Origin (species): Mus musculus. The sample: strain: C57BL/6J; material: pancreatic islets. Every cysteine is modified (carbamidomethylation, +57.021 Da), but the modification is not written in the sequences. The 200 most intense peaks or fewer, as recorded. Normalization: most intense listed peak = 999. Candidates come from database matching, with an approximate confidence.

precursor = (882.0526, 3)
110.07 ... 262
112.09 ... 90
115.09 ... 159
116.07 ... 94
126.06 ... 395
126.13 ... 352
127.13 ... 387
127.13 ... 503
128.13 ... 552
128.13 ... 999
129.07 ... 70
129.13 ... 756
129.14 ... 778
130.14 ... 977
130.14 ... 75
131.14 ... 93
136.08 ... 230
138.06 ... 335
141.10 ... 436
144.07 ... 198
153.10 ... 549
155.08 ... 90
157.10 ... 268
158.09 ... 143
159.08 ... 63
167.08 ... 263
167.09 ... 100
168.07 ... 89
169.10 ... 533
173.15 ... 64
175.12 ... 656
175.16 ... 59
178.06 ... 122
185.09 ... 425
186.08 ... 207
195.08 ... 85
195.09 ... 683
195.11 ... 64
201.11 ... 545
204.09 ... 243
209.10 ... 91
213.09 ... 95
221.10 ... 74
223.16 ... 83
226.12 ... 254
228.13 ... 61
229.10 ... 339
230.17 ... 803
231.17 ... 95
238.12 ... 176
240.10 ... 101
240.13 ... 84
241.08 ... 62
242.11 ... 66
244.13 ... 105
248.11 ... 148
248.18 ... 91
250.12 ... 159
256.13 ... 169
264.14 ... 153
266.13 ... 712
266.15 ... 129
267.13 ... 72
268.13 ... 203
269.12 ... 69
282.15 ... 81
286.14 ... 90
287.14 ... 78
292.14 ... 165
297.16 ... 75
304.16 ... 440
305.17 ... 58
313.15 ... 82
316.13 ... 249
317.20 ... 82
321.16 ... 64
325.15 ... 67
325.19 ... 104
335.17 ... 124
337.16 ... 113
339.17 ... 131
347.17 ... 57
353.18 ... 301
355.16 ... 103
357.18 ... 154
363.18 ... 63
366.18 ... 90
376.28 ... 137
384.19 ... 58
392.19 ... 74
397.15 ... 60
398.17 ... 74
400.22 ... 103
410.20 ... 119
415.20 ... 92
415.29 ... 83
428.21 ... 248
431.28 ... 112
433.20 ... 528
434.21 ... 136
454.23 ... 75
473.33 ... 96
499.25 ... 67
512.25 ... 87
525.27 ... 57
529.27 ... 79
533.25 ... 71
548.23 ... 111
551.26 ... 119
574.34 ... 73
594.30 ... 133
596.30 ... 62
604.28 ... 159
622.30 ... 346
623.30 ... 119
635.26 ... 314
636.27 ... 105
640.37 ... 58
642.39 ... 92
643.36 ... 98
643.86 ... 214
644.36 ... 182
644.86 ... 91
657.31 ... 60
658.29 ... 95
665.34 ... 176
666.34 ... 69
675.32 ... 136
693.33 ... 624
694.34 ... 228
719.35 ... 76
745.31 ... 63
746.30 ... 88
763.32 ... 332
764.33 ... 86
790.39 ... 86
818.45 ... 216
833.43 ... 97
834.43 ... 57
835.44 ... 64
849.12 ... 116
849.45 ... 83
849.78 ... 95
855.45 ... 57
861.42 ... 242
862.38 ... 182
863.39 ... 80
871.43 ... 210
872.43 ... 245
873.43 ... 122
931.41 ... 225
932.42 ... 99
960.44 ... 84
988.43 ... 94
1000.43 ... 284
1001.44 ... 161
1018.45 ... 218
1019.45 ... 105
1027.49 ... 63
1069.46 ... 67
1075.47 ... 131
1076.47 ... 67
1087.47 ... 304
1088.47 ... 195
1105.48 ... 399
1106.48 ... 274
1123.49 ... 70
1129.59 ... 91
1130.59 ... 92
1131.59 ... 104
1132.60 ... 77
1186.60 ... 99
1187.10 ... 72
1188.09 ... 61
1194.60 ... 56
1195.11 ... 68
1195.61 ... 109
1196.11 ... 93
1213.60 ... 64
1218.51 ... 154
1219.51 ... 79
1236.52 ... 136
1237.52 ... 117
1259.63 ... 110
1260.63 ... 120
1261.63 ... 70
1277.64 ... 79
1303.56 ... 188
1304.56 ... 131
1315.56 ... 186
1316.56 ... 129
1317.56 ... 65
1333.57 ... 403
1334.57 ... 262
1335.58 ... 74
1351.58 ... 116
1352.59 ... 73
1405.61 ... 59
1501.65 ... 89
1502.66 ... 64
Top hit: GHAPSTAAPAPSPAPMSSS(ph)VQSDEER 0.90; or GHAPSTAAPAPSPAPMSS(ph)SVQSDEER 0.05
The doubt is over which residue is modified.
Calculated mass: 2643.1272 Da
Intensity explained: 37%
Residues the ladder does not order: G1-H2, S5-T6, P11-A14, P15-V20
Fragment matches (top candidate):
110.07: imm(H)
112.09: imm(R-NH3)
158.09: y1-NH3
167.09: a2
175.12: y1
195.09: b2
226.12: int(TAA-H2O)
238.12: int(APS-H2O)
240.13: int(AAP)
244.13: int(TAA)
248.11: b3-H2O
256.13: int(APS)
264.14: int(PSP-H2O)
266.13: b3
266.15: int(PAP)
267.13: b3 13C
268.13: int(PST-H2O)
282.15: int(PSP)
286.14: int(PST)
287.14: y2-NH3
304.16: y2
305.17: y2 13C
316.13: int(PMS)
347.17: b8 2+
353.18: int(PAPS)
357.18: int(APST)
363.18: b4
415.20: y3-H2O
428.21: int(PSTAA)
433.20: y3
434.21: y3 13C
525.27: int(PSTAAP)
533.25: b6-H2O
548.23: y4
551.26: b6
594.30: a7
604.28: b7-H2O
622.30: b7
623.30: b7 13C
635.26: y5
636.27: y5 13C
665.34: a8
666.34: a8 13C
675.32: b8-H2O
693.33: b8
694.34: b8 13C
745.31: y6-H2O
746.30: y6-NH3
763.32: y6
764.33: y6 13C
790.39: b9
833.43: a10
834.43: a10 13C
861.42: b10
931.41: y8-H3PO4
932.42: y8-H3PO4 13C
1018.45: y9-H3PO4
1019.45: y9-H3PO4 13C
1027.49: b12-H2O
1105.48: y10-H3PO4
1106.48: y10-H3PO4 13C
1213.60: b14
1236.52: y11-H3PO4
1237.52: y11-H3PO4 13C
1333.57: y12-H3PO4
1334.57: y12-H3PO4 13C
1335.58: y12-H3PO4 13C2
1501.65: y14-H3PO4
1502.66: y14-H3PO4 13C